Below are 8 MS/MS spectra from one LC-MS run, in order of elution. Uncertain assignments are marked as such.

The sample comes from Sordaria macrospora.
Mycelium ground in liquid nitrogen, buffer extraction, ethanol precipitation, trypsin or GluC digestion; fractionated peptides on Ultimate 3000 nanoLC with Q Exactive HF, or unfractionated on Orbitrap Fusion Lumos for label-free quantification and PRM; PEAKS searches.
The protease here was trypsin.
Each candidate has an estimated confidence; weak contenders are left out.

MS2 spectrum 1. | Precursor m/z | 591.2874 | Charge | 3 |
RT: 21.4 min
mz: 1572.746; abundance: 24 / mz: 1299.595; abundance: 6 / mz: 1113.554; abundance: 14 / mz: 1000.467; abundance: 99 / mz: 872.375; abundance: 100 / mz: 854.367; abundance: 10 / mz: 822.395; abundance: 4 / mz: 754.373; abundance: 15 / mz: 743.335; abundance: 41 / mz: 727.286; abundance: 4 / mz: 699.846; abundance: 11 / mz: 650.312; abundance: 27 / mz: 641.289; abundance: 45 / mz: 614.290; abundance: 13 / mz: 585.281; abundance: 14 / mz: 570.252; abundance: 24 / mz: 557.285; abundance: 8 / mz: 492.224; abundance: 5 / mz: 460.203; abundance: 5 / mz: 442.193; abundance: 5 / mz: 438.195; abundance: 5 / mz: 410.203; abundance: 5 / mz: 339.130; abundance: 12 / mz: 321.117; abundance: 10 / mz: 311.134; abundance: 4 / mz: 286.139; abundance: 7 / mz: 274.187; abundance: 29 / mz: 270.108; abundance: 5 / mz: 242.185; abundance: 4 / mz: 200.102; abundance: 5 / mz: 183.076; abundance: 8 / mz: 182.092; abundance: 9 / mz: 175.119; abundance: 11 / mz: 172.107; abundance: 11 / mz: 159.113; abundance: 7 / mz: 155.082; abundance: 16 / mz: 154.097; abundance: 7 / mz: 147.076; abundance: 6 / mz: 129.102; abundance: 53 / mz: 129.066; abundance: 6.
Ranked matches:
* QASSVDAIKEED[-18.0106]GGEVR	0.75
* QASSVDAIKEEDGGE[-18.0106]VR	0.10
The site of the modification is ambiguous.
Interpreted peaks under the best match:
mz,ion
175.119,y1
274.187,y2
614.290,y6
743.335,y7
872.375,y8
1000.467,y9
1113.554,y10
557.285,y10(2+)
650.312,y12(2+)
699.846,y13(2+)
1572.746,y15
822.395,y16(2+)
200.102,b2
854.367,y8-H2O
492.224,y9-NH3(2+)
182.092,b2-H2O
183.076,b2-NH3
270.108,b3-NH3
570.252,b6-H2O
641.289,b7-H2O
754.373,b8-H2O
172.107,a2
585.281,precursor-H2O(3+)
242.185,internal IK
286.139,internal VDA

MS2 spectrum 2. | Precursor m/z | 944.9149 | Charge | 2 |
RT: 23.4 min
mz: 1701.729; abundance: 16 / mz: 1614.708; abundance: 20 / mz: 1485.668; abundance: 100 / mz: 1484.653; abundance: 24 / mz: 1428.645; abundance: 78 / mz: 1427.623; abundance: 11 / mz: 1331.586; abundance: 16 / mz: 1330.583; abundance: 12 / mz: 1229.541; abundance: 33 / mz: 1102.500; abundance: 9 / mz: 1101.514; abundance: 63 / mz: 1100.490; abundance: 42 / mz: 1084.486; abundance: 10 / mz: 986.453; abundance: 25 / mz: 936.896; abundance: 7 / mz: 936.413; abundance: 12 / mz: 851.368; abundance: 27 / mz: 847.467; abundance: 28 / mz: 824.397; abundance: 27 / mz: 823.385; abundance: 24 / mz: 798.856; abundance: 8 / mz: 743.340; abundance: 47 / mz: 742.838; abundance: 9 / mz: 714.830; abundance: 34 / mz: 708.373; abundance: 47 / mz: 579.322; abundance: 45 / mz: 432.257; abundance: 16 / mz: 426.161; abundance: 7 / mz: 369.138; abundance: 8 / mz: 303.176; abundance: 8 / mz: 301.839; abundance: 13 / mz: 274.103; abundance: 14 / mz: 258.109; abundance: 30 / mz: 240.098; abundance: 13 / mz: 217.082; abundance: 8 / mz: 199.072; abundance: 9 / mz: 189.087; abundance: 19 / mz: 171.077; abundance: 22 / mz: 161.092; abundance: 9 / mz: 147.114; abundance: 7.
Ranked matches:
* STSEGPTENYDEFREK	0.99
Interpreted peaks:
mz,ion
147.114,y1
432.257,y3
579.322,y4
708.373,y5
823.385,y6
986.453,y7
1100.490,y8
1229.541,y9
1330.583,y10
1427.623,y11
1484.653,y12
742.838,y12(2+)
189.087,b2
798.856,y13-NH3(2+)
171.077,b2-H2O
258.109,b3-H2O
161.092,a2
936.413,precursor-NH3(2+)
199.072,internal SE-H2O
217.082,internal SE
274.103,internal SEG
1331.586,y10 M+1

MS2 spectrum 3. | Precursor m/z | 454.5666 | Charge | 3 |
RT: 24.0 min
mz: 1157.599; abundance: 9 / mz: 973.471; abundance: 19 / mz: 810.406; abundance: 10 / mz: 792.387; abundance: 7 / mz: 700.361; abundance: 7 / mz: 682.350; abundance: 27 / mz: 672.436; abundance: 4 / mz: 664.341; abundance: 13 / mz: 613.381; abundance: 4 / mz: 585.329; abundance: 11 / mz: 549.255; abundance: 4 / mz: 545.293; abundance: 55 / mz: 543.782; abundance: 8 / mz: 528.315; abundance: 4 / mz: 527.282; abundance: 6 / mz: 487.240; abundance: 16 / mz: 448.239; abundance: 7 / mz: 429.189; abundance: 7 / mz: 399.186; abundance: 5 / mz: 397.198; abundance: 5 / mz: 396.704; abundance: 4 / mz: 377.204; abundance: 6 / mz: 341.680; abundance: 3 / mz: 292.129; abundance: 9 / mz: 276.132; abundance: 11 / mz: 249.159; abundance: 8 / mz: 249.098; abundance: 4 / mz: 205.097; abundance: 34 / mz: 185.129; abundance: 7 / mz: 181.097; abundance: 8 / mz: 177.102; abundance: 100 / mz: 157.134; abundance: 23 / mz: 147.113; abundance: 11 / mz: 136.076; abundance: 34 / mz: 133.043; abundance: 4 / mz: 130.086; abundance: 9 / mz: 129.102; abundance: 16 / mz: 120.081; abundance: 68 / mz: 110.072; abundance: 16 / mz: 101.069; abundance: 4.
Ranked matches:
* GFALYQHPATEK	0.99
Interpreted peaks:
mz,ion
147.113,y1
377.204,y3
448.239,y4
545.293,y5
682.350,y6
341.680,y6(2+)
810.406,y7
973.471,y8
487.240,y8(2+)
1157.599,y10
205.097,b2
276.132,b3
129.102,y1-H2O
130.086,y1-NH3
527.282,y5-H2O
664.341,y6-H2O
396.704,y7-H2O(2+)
397.198,y7-NH3(2+)
177.102,a2
157.134,internal AL-CO
185.129,internal AL
292.129,internal YQ
399.186,internal PATE
429.189,internal YQH
110.072,imm. H
120.081,imm. F
136.076,imm. Y

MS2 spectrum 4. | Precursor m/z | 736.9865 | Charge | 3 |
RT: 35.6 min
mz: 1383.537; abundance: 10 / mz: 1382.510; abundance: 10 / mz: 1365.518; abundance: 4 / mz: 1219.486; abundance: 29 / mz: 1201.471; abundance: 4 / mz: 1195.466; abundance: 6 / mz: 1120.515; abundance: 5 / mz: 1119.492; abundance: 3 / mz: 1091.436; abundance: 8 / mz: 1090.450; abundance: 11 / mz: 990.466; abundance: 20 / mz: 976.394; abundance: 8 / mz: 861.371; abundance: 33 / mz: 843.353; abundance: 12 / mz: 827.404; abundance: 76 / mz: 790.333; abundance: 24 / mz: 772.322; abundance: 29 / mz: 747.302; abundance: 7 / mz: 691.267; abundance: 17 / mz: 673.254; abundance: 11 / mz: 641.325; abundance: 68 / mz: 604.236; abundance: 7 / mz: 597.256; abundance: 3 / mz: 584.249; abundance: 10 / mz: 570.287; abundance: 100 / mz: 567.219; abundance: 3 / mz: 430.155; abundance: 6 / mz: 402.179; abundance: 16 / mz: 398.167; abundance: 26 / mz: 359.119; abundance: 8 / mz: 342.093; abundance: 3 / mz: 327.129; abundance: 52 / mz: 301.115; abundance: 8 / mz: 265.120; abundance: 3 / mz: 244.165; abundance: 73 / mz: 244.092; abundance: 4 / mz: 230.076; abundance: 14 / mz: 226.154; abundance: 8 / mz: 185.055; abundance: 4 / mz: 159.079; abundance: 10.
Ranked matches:
* TYHSDSVAN[+0.9840]NEYWAPNDPK	0.85
* TYHSDSVANN[+0.9840]EYWAPNDPK	0.15
The site of the modification is ambiguous.
Interpreted peaks under the best match:
mz,ion
244.165,y2
570.287,y5
641.325,y6
827.404,y7
990.466,y8
265.120,b2
402.179,b3
604.236,b5
691.267,b6
790.333,b7
861.371,b8
976.394,b9
1090.450,b10
1219.486,b11
226.154,y2-H2O
673.254,b6-H2O
772.322,b7-H2O
843.353,b8-H2O
1201.471,b11-H2O
1365.518,b12-NH3
230.076,internal N[+0.9840]N
244.092,internal NE
301.115,internal AN[+0.9840]N
327.129,internal PND
359.119,internal N[+0.9840]NE
398.167,internal APND
430.155,internal AN[+0.9840]NE

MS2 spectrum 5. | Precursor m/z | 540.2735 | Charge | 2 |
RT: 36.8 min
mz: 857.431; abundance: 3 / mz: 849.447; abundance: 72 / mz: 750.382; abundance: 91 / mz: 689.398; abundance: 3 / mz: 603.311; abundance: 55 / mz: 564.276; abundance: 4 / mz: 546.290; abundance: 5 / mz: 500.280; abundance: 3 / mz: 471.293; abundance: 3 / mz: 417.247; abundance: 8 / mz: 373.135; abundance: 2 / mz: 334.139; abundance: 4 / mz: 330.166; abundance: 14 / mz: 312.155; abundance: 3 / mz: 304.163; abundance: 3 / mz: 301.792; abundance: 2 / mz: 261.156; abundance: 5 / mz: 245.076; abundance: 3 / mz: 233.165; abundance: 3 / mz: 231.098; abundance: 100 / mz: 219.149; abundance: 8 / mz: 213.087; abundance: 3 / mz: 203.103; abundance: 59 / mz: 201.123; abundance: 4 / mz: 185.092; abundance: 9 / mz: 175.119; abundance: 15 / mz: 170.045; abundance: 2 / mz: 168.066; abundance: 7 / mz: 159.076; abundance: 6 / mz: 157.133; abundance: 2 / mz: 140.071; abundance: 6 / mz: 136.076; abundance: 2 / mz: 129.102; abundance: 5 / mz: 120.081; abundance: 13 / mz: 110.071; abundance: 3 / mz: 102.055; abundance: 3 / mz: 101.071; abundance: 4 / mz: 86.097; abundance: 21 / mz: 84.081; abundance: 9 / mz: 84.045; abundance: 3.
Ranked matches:
* TEVFGEIER	0.99
Interpreted peaks:
mz,ion
175.119,y1
304.163,y2
417.247,y3
546.290,y4
603.311,y5
750.382,y6
849.447,y7
231.098,b2
330.166,b3
213.087,b2-H2O
312.155,b3-H2O
203.103,a2
334.139,internal FGE
84.045,imm. E-H2O
86.097,imm. L/I
102.055,imm. E
120.081,imm. F

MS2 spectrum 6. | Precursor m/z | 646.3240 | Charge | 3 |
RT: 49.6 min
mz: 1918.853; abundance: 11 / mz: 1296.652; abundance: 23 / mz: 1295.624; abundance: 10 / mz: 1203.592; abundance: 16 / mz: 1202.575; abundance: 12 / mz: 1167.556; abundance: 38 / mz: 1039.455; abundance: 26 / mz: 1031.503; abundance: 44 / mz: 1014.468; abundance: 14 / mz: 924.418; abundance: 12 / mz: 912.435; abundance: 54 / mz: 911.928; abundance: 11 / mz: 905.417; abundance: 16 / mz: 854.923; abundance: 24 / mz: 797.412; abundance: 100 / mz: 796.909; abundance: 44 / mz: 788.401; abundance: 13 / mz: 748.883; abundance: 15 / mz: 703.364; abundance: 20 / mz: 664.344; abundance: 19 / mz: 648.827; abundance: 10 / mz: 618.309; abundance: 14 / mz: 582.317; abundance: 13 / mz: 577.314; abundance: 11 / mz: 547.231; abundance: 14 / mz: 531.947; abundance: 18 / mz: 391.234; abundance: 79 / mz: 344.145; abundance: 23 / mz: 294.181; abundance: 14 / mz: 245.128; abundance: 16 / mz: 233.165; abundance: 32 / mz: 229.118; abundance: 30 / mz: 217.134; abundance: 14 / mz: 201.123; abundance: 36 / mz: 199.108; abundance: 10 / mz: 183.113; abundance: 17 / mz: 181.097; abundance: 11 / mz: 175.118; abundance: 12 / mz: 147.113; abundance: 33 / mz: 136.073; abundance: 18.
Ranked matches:
* IDDPTVKKDMESWPFK via the M+1 peak	0.99
Interpreted peaks:
mz,ion
147.113,y1
294.181,y2
391.234,y3
577.314,y4
664.344,y5
1039.455,y8
1167.556,y9
796.909,y13(2+)
911.928,y15(2+)
229.118,b2
344.145,b3
788.401,y13-NH3(2+)
201.123,a2
181.097,internal PT-H2O
199.108,internal PT
217.134,internal PF-CO
245.128,internal PF
797.412,y13(2+) M+1
912.435,y15(2+) M+1

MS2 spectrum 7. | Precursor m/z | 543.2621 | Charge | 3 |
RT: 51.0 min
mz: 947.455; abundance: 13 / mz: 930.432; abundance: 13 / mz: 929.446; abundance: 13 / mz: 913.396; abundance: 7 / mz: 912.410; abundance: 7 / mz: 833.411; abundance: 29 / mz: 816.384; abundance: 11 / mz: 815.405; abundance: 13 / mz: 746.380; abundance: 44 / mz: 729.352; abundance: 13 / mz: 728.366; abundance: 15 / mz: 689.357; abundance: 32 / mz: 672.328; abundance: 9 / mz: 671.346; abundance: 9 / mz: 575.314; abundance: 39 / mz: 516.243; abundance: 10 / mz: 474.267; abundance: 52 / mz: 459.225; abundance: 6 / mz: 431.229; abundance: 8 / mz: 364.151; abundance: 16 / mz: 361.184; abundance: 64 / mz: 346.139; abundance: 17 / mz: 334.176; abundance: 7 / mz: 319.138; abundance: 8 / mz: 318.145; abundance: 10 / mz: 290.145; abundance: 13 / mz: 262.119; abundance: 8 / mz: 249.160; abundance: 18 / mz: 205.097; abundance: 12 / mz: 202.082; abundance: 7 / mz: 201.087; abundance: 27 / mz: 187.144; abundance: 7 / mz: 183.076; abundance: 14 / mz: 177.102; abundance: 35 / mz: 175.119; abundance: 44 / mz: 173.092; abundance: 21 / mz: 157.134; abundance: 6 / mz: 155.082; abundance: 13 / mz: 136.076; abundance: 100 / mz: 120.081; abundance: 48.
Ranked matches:
* EAYLGFNSGNTLADR	0.99
Interpreted peaks:
mz,ion
175.119,y1
290.145,y2
361.184,y3
474.267,y4
575.314,y5
689.357,y6
746.380,y7
833.411,y8
947.455,y9
201.087,b2
364.151,b3
671.346,y6-H2O
672.328,y6-NH3
728.366,y7-H2O
729.352,y7-NH3
815.405,y8-H2O
816.384,y8-NH3
929.446,y9-H2O
930.432,y9-NH3
183.076,b2-H2O
346.139,b3-H2O
459.225,b4-H2O
516.243,b5-H2O
173.092,a2
177.102,internal GF-CO
202.082,internal NS
205.097,internal GF
262.119,internal FN
319.138,internal GFN
334.176,internal YLG
120.081,imm. F
136.076,imm. Y

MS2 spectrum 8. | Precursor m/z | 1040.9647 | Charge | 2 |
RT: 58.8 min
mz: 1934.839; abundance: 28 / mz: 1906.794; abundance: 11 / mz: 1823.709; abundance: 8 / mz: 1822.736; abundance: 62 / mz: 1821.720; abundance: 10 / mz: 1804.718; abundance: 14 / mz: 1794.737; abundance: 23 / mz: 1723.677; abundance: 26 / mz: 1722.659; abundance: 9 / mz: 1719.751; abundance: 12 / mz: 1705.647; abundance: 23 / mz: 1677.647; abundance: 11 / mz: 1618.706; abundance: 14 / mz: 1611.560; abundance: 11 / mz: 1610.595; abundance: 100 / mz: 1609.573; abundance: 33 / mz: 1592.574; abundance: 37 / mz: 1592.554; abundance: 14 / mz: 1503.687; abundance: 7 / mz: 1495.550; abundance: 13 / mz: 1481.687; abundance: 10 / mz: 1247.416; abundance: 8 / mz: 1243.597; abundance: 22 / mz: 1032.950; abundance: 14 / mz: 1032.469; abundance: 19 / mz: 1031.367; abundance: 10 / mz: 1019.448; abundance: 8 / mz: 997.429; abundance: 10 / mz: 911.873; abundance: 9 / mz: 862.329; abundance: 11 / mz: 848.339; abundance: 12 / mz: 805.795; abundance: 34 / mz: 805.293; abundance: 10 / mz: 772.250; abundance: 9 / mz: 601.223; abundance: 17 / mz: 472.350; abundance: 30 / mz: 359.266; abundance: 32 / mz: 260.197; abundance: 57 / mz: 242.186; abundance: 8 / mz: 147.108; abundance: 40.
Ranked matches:
* GGTFTDC[+57.0215]VGNYNGEDIVIK and a sodium ion in place of a proton (+21.982 Da), position not fixed by the fragments	0.40
Interpreted peaks:
mz,ion
260.197,y2
359.266,y3
472.350,y4
601.223,b6
1031.367,b10
1609.573,b15
1722.659,b16
1821.720,b17
1934.839,b18
242.186,y2-H2O
1592.554,b15-NH3
1705.647,b16-NH3
1804.718,b17-NH3
1032.469,precursor-NH3(2+)